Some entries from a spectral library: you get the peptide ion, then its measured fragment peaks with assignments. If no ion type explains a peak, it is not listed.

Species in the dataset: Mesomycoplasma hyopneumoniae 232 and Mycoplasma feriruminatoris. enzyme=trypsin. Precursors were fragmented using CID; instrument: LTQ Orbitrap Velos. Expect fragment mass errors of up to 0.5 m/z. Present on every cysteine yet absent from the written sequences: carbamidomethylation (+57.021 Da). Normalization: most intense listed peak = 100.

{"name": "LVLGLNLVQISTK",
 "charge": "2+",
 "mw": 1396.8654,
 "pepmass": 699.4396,
 "x": [213.14,326.28,335.17,355.33,383.25,448.29,449.30,468.48,496.35,508.47,558.39,559.40,576.39,577.41,593.52,610.49,611.62,657.46,675.48,706.48,723.57,788.56,789.62,805.62,822.60,823.62,902.61,903.58,933.69,950.69,951.71,1015.67,1016.72,1046.83,1063.70,1064.78,1072.66,1073.70,1150.86,1185.79,1186.76],
 "rel_int": [7,4,30,6,7,29,6,7,8,7,7,11,46,9,100,10,4,4,16,9,8,35,9,11,11,5,74,25,5,9,4,20,6,7,17,10,47,23,4,36,19],
 "ion": ["b2","b3","y3","a4","b4","y4","y4 iso1","a5","b5","y9^2","y5-H2O","y5-NH3","y5","y5 iso1","y11^2","b6","b6 iso1","y6-H2O","y6","b7-NH3","b7","y7","y7 iso1","b8-NH3","b8","b8 iso1","y8","y8 iso1","b9-NH3","b9","b9 iso1","y9","y9 iso1","b10-NH3","b10","b10 iso1","y10","y10 iso1","b11","y11","y11 iso1"]}
Posterior probability: 99%

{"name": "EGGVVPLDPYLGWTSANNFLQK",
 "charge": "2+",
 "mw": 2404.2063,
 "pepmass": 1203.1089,
 "x": [424.24,442.27,763.42,767.40,768.42,819.90,834.52,835.57,877.73,921.56,922.59,982.76,1009.63,1022.54,1023.65,1027.63,1032.30,1140.60,1141.65,1208.69,1247.67,1248.75,1265.68,1266.70,1378.79,1379.82,1383.78,1384.76,1466.89,1484.94,1541.71,1638.92,1639.91,1753.99,1754.99,1964.11,1965.05],
 "rel_int": [4,4,4,5,2,7,4,2,3,13,5,100,3,26,11,2,18,6,3,3,2,3,39,22,11,8,6,3,2,3,3,62,48,14,14,38,38],
 "ion": ["b5-H2O","b5","y6","b8","b8 iso1","y14^2","y7","y7 iso1","y15^2","y8","y8 iso1","y17^2","b10-H2O","y9","y9 iso1","b10","y18^2","b11","b11 iso1","y10","y11-H2O","y11-NH3","y11","y11 iso1","y12","y12 iso1","b13","b13 iso1","b14-H2O","b14","y13","y14","y14 iso1","y15","y15 iso1","y17","y17 iso1"]}
Posterior probability: 99%